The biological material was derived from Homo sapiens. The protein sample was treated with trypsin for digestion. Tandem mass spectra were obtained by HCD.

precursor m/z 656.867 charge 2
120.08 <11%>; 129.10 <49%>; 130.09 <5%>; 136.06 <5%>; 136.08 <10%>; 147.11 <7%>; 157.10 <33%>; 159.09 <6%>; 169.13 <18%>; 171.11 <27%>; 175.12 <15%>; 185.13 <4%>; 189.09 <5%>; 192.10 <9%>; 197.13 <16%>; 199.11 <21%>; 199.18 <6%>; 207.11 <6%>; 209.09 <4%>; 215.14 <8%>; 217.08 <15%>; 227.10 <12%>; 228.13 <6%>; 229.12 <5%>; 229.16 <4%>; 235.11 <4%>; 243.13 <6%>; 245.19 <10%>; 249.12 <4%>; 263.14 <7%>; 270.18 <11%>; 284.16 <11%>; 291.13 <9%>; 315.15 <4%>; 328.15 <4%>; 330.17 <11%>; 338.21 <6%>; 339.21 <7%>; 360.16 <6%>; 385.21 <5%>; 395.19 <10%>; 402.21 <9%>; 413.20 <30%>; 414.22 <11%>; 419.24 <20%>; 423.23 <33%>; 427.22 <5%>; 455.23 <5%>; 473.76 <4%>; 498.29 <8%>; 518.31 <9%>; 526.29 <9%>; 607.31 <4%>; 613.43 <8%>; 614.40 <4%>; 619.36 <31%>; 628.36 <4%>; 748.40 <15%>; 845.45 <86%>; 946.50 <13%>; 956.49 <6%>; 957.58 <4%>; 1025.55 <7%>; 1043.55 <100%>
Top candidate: (carb)-ILPTPETVPFR
Certainty: 0.99
Modified residues: carbamylation on the N-terminus | Molecular formula: C61H97N15O17 | Share of listed intensity explained: 67% | Backbone bonds with an ion: 9 of 10 | Source protein: Serine-protein kinase ATM (ATM, Q13315) | Organism: Homo sapiens | Precursor neutral mass: 1311.719 Da
Annotated peaks:
120.08 <11%> immonium F; 129.10 <49%> a1; 130.09 <5%> ?; 136.06 <5%> ?; 136.08 <10%> ?; 147.11 <7%> ?; 157.10 <33%> b1; 159.09 <6%> ?; 169.13 <18%> int. VP-CO; 171.11 <27%> int. PT-CO; 175.12 <15%> y1; 185.13 <4%> ?; 189.09 <5%> ?; 192.10 <9%> ?; 197.13 <16%> int. VP; 199.11 <21%> int. PT; 199.18 <6%> ?; 207.11 <6%> ?; 209.09 <4%> int. PE-H2O; 215.14 <8%> ?; 217.08 <15%> ?; 227.10 <12%> int. PE; 228.13 <6%> ?; 229.12 <5%> ?; 229.16 <4%> ?; 235.11 <4%> ?; 243.13 <6%> ?; 245.19 <10%> ?; 249.12 <4%> ?; 263.14 <7%> ?; 270.18 <11%> b2; 284.16 <11%> ?; 291.13 <9%> ?; 315.15 <4%> ?; 328.15 <4%> int. TPE; 330.17 <11%> int. ETV; 338.21 <6%> ?; 339.21 <7%> ?; 360.16 <6%> ?; 385.21 <5%> ?; 395.19 <10%> ?; 402.21 <9%> y3-NH3; 413.20 <30%> ?; 414.22 <11%> y7-H2O^2; 419.24 <20%> y3; 423.23 <33%> y7^2; 427.22 <5%> int. PETV; 455.23 <5%> ?; 473.76 <4%> y8^2; 498.29 <8%> ?; 518.31 <9%> y4; 526.29 <9%> ?; 607.31 <4%> ?; 613.43 <8%> ?; 614.40 <4%> ?; 619.36 <31%> y5; 628.36 <4%> ?; 748.40 <15%> y6; 845.45 <86%> y7; 946.50 <13%> y8; 956.49 <6%> ?; 957.58 <4%> ?; 1025.55 <7%> ?; 1043.55 <100%> y9